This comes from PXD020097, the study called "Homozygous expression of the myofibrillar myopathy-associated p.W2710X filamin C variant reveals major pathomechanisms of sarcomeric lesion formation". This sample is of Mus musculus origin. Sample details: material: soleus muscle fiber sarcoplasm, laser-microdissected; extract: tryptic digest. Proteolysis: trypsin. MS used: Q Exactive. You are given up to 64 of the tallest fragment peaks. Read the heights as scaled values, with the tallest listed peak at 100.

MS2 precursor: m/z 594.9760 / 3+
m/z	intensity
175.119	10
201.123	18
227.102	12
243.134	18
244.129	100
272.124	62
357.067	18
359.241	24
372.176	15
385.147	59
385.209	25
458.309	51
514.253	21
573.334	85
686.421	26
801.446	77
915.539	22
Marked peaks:
- 175.12: y1+ +R
- 359.24: y3+ +AL
- 458.31: y4+ +V
- 573.33: y5+ +D
- 686.42: y6+ +L
- 801.45: y7+ +D
- 272.12: b2+ +(+57.02)-DV
- 385.21: b3+ +L
- 514.25: b4+ +E
- 244.13: a2+
- 227.10: int EP
- 243.13: int LE
- 372.18: int LEE
Top hit: (+57.02)-DVLEEPEIDLDVALR [70%]
Neutral mass: 1781.906 Da